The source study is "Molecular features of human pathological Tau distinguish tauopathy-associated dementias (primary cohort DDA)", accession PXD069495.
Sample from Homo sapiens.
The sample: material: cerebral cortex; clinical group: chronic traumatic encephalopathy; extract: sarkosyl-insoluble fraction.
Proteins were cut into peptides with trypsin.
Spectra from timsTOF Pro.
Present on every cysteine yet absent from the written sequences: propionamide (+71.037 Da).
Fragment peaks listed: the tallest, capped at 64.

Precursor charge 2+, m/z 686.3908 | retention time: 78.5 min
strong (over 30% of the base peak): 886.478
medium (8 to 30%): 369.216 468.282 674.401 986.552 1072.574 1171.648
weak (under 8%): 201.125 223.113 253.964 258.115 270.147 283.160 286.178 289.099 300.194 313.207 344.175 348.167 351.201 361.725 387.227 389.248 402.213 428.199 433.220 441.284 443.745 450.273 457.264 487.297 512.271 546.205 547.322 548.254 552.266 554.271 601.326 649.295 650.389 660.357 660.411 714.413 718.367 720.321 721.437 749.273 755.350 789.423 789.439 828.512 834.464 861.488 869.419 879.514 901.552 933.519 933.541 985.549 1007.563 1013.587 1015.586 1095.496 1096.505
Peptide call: TVVSVPDSLLWR
Probability correct: 99%
Mods: none
Formula: C63H102N16O18
Precursor error: +8.2 ppm
Share of listed intensity explained: 65%
Bonds covered: 6 of 11
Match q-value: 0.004
Observed mass: 1370.767 Da
Order taken from the database: T1-V2, S8-R12
Annotated peaks:
ion	m/z
y7	886.478
y9	1072.574
y10	1171.648
b4-H2O	369.216
y5	674.401
b5-H2O	468.282
y7++	443.745
b3	300.194
b4	387.227
y8	985.549
b2	201.125
y6	789.423
y3-NH3	457.264
y2-NH3	344.175
int VVS	286.178